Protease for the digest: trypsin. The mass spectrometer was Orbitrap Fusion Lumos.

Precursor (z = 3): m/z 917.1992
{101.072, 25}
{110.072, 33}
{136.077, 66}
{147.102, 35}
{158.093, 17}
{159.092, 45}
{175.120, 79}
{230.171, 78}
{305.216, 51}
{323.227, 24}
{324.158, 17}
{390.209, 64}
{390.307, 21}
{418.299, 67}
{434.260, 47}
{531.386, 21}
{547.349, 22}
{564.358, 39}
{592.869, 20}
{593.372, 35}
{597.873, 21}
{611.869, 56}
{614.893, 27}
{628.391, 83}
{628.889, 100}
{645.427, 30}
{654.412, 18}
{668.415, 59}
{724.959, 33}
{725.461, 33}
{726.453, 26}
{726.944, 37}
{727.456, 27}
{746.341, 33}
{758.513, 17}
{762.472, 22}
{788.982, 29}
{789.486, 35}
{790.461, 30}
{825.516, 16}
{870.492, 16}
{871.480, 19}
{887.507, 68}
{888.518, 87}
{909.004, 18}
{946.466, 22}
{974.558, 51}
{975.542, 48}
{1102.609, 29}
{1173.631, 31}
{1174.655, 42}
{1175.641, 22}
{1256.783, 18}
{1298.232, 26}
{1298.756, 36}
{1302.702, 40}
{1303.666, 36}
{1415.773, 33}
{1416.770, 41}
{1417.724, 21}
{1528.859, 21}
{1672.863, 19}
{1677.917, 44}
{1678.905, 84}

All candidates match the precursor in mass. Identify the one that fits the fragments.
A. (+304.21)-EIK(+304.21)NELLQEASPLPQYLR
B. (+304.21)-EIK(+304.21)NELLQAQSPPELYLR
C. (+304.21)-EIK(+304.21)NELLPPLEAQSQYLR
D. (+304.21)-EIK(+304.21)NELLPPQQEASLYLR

The answer is (+304.21)-EIK(+304.21)NELLQAQSPPELYLR, option B.

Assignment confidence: very high, 99%
Peak identities: 101.072 [Imm-Q], 136.077 [Imm-Y], 158.093 [y1-NH3], 175.120 [y1], 305.216 [tag ion], 324.158 [internal PPE], 434.260 [b1], 547.349 [b2], 564.358 [y4], 611.869 [b5^2], 668.415 [b6^2], 724.959 [b7^2], 725.461 [b7^2 M+1], 788.982 [b8^2], 789.486 [internal IK(+304.21)NE], 790.461 [y6], 870.492 [y7-NH3], 887.507 [y7], 888.518 [b10^2], 1102.609 [y9], 1173.631 [y10]